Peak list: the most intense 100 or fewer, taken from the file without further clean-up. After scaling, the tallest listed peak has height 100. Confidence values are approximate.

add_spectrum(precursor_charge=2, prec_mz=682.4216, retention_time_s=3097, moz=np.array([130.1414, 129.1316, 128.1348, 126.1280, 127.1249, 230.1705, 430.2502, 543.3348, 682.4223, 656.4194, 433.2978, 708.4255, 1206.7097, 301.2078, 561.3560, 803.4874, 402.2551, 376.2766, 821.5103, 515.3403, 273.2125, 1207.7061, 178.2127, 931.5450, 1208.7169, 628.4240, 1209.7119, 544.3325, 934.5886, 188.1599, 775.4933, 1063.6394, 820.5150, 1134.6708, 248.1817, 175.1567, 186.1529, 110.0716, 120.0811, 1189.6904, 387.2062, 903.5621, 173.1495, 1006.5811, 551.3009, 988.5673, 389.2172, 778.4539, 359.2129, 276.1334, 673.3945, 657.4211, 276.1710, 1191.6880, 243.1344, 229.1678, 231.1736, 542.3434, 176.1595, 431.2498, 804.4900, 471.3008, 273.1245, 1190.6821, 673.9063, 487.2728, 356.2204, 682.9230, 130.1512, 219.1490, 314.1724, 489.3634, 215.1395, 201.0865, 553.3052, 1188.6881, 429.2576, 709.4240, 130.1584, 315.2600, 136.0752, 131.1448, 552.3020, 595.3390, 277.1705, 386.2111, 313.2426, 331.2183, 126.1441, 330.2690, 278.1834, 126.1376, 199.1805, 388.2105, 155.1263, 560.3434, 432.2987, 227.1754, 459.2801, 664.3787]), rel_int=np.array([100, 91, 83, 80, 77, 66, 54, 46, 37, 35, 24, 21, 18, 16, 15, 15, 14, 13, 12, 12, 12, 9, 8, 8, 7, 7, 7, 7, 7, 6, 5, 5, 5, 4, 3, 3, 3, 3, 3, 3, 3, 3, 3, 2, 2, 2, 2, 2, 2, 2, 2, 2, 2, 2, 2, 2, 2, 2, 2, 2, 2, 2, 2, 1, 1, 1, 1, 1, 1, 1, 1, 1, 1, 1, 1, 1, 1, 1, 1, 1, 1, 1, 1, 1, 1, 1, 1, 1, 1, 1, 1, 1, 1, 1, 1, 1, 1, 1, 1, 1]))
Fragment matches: 376.2766 y1, 433.2978 y2, 561.3560 y3, 708.4255 y4, 821.5103 y5, 934.5886 y6, 1063.6394 y7, 301.2078 b1, 430.2502 b2, 543.3348 b3, 656.4194 b4, 803.4874 b5, 931.5450 b6, 988.5673 b7, 273.2125 a1, 402.2551 a2, 515.3403 a3, 628.4240 a4, 775.4933 a5, 673.9063 precursor-NH3++, 682.4223 precursor++, 199.1805 int LL-CO, 215.1395 int EL-CO, 227.1754 int LL, 243.1344 int EL, 276.1334 int FQ, 356.2204 int ELL, 389.2172 int LFQ, 120.0811 imm(F), 230.1705 whole tag, 126.1280 reporter, 127.1249 reporter, 128.1348 reporter, 129.1316 reporter, 130.1414 reporter, 131.1448 reporter, 231.1736 whole tag M+1, 431.2498 b2 M+1, 657.4211 b4 M+1, 682.9230 precursor++ M+1, 709.4240 y4 M+1, 804.4900 b5 M+1
Peptide matches:
1) [TMT6plex]-AELLFQGK[TMT6plex], 0.99
Modifications: a TMT 6/10/11-plex tag on the N-terminus and a TMT 6/10/11-plex tag on K8; Molecular formula: C58[13C]8H108N12[15N]2O16; Error: +0.7 ppm; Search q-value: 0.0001; Observed mass: 1362.829 Da

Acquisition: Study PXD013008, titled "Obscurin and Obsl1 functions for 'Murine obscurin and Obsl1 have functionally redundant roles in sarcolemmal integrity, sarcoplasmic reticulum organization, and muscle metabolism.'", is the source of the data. The specimen is from Mus musculus. Experimental condition: run type: fraction series; material: soleus muscle. Peptides were produced with trypsin as the protease. Peptides were fragmented with HCD and the spectra were recorded on LTQ Orbitrap Elite.